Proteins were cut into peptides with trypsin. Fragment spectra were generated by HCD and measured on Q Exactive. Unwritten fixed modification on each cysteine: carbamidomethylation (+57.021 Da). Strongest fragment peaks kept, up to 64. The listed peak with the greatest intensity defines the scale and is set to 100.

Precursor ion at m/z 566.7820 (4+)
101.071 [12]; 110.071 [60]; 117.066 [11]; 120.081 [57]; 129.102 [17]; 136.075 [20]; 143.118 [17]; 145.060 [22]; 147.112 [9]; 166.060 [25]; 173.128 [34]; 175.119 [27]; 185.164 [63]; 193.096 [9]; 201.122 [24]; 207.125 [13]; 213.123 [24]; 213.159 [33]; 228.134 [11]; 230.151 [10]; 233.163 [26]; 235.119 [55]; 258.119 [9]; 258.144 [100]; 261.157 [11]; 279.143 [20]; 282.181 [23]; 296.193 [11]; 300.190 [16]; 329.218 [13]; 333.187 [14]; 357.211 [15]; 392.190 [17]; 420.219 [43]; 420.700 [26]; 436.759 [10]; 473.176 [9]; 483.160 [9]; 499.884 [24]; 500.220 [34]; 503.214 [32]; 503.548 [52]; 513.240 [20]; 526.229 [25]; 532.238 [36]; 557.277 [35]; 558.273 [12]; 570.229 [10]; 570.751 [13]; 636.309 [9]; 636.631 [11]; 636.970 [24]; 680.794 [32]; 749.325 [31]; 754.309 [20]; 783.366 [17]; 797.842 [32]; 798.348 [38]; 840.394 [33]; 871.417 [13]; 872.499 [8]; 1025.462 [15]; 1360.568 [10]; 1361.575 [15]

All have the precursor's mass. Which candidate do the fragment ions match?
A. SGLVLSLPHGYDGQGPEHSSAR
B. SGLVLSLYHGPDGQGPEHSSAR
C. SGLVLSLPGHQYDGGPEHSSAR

Answer A: SGLVLSLPHGYDGQGPEHSSAR. How many b and y ions does each candidate match? 22 for A, 18 for B and 17 for C.

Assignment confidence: confident
Explained peaks: imm(Q) at 101.071, imm(H) at 110.071, a2 at 117.066, imm(Y) at 136.075, b2 at 145.060, int(LS-CO) at 173.128, y1 at 175.119, int(LV-CO) at 185.164, int(LS) at 201.122, int(PH-CO) at 207.125, int(LV) at 213.159, a3 at 230.151, int(PH) at 235.119, b3 at 258.144, y5++ at 279.143, int(VLS-H2O) at 282.181, int(VLS) at 300.190, a4 at 329.218, y3 at 333.187, b4 at 357.211, y7++ at 392.190, y4 at 420.219, y8++ at 420.700, int(HGYD) at 473.176, y14+++ at 499.884, y14+++ isotope at 500.220, y10++ at 513.240, y15+++ at 532.238, y5 at 557.277, int(PHGYD) at 570.229, y11++ at 570.751, y18+++ at 636.631, y18+++ isotope at 636.970, y13++ at 680.794, y14++ at 749.325, y7 at 783.366, y15++ at 797.842, y15++ isotope at 798.348, y8 at 840.394, y10 at 1025.462, y13 at 1360.568, y13 isotope at 1361.575